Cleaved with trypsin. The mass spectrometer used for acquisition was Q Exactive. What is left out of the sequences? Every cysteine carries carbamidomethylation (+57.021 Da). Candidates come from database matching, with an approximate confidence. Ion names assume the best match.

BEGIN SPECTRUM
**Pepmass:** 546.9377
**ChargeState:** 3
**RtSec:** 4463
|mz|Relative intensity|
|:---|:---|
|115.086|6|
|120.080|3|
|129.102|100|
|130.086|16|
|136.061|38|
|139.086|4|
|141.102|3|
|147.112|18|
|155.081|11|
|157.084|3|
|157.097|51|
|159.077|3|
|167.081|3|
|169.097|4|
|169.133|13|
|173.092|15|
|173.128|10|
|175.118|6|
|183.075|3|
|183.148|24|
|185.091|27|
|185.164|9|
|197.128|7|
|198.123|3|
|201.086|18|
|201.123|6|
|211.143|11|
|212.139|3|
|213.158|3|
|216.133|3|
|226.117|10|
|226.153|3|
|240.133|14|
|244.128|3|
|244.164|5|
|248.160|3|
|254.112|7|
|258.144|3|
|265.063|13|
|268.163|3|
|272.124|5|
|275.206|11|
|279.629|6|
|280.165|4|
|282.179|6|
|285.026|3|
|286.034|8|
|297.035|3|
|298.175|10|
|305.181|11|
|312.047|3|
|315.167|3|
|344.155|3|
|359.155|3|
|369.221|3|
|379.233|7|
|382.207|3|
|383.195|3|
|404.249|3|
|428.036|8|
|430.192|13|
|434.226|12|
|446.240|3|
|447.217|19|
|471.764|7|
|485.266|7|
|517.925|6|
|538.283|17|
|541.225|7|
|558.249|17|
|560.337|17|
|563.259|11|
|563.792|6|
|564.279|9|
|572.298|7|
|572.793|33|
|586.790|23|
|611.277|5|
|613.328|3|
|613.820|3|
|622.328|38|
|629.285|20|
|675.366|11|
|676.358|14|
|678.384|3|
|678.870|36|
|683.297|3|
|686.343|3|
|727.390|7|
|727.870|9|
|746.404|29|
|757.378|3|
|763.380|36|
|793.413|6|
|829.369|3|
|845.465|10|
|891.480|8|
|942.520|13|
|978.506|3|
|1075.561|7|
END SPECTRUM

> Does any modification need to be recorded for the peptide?
Yes, report phosphorylation on S5.

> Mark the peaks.
| m/z | ion |
|---|---|
| 147.11 | y1 +K |
| 248.16 | y2 +T |
| 305.18 | y3 +G |
| 434.23 | y4 +E |
| 763.38 | y7 +SLE |
| 891.48 | y8 +K |
| 446.24 | y8^2+ |
| 978.51 | y9 +S |
| 1075.56 | y10 +P |
| 538.28 | y10^2+ |
| 517.93 | y14^3+ |
| 185.09 | b2 +SP |
| 298.18 | b3 +L |
| 129.10 | y1-H2O |
| 130.09 | y1-NH3 |
| 572.79 | y11-H3PO4^2+ |
| 622.33 | y12-H3PO4^2+ |
| 678.87 | y13-H3PO4^2+ |
| 727.39 | y14-H3PO4^2+ |
| 167.08 | b2-H2O |
| 280.17 | b3-H2O |
| 379.23 | b4-H2O |
| 157.10 | a2 |

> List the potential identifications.
SPLVS[+79.9663]PSKSLEEGTK (0.99)